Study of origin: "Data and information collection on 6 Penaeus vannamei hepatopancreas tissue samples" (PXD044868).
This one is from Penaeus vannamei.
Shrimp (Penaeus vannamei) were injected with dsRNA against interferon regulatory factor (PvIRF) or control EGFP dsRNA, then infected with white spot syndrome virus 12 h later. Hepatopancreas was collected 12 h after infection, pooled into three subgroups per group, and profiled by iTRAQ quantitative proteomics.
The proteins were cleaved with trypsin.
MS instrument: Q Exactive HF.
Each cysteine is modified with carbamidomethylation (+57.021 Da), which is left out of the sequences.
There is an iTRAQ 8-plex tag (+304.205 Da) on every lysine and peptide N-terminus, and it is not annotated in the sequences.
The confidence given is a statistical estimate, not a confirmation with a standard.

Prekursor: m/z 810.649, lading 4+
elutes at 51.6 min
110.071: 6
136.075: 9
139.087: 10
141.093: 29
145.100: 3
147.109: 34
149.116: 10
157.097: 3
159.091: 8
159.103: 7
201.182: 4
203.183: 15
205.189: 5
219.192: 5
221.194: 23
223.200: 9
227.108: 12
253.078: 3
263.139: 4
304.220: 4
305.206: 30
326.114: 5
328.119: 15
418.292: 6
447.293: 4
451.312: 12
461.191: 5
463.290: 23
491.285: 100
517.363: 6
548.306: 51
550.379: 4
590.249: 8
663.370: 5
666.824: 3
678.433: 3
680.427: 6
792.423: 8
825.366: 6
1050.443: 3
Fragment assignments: y1 +K = 451.312, y2 +V = 550.379, y3 +Q = 678.433, b12++ = 825.366, b16++ = 1050.443, H immonium = 110.071, Y immonium = 136.075, W immonium = 159.091, cleaved tag = 305.206
ID: THYGGPWGMNEDYATDYWLQVK, toss-up